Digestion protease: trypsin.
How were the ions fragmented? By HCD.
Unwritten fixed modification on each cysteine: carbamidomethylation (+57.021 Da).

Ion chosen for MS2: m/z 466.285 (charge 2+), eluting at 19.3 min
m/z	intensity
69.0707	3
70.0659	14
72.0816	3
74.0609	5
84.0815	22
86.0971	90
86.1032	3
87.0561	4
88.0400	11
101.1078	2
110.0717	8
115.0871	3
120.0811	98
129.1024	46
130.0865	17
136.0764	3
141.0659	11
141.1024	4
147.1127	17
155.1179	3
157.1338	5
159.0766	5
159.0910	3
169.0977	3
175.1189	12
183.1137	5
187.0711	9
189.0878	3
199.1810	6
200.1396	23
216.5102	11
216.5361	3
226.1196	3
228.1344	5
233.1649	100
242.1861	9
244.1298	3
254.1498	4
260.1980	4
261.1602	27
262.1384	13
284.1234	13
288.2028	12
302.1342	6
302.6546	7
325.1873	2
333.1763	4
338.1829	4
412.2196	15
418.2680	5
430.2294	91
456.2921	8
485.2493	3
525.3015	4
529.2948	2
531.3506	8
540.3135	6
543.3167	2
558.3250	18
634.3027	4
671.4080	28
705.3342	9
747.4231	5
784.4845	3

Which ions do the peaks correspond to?
147.1127 [y1], 262.1384 [y2], 333.1763 [y3], 430.2294 [y4], 558.3250 [y5], 671.4080 [y6], 784.4845 [y7], 261.1602 [b2], 129.1024 [y1-H2O], 130.0865 [y1-NH3], 244.1298 [y2-H2O], 412.2196 [y4-H2O], 540.3135 [y5-H2O], 233.1649 [a2], 141.1024 [internal PA-CO], 159.0766 [internal AD-CO], 169.0977 [internal PA], 187.0711 [internal AD], 242.1861 [internal IK], 284.1234 [internal PAD], 70.0659 [imm P], 84.0815 [imm K-NH3], 86.0971 [imm L/I], 88.0400 [imm D], 101.1078 [imm K], 120.0811 [imm F]

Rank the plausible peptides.
1. FIIKPADK | high, 99%

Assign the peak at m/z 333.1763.
m/z 333.1763 represents y3, namely the last 3 residues (ADK), charge 1+.